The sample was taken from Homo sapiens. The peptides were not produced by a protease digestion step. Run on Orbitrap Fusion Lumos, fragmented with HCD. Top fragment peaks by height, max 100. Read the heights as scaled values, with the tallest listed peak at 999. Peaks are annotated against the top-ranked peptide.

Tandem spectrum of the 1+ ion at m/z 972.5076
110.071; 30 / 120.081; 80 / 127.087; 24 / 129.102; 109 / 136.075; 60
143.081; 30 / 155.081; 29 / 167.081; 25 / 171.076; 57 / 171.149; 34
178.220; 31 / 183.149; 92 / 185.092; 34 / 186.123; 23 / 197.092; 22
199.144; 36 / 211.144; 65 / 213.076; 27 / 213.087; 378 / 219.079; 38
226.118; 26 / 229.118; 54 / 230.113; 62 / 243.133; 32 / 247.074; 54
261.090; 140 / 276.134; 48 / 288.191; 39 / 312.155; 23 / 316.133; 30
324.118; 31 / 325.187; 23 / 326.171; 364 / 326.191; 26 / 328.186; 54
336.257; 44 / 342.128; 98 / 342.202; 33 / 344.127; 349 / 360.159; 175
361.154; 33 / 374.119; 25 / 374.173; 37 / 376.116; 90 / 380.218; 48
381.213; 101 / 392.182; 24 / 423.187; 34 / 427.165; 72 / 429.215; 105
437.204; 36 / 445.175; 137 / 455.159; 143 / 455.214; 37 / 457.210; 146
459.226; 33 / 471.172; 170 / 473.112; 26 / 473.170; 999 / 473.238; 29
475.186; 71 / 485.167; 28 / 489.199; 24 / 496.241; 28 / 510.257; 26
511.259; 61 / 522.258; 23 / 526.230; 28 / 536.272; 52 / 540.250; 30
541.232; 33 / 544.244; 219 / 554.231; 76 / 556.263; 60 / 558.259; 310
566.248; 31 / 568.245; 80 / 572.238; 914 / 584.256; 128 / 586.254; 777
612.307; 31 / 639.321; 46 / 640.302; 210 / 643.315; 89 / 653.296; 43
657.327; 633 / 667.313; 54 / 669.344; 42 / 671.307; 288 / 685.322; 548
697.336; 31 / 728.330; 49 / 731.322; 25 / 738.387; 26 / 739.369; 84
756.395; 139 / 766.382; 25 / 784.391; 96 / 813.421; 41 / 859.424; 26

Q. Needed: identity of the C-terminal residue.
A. It is leucine or isoleucine (L/I).

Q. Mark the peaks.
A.
m/z 288.191: y3+ +VGL
m/z 859.424: y8+
m/z 211.144: b2+ +LP
m/z 326.171: b3+ +D
m/z 457.210: b4+ +M
m/z 586.254: b5+ +E
m/z 685.322: b6+ +V
m/z 784.391: b7+ +V
m/z 568.245: b5-H2O+
m/z 667.313: b6-H2O+
m/z 766.382: b7-H2O+
m/z 183.149: a2+
m/z 429.215: a4+
m/z 558.259: a5+
m/z 657.327: a6+
m/z 756.395: a7+
m/z 328.186: int EVV
m/z 344.127: int PDM
m/z 360.159: int MEV
m/z 376.116: int DME
m/z 459.226: int MEVV
m/z 473.170: int PDME
m/z 475.186: int DMEV
m/z 572.238: int PDMEV
m/z 671.307: int PDMEVV

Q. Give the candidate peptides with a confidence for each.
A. LPDMEVVGL
Match confidence: 99%
Next best: -

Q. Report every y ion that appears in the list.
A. y3 and y8.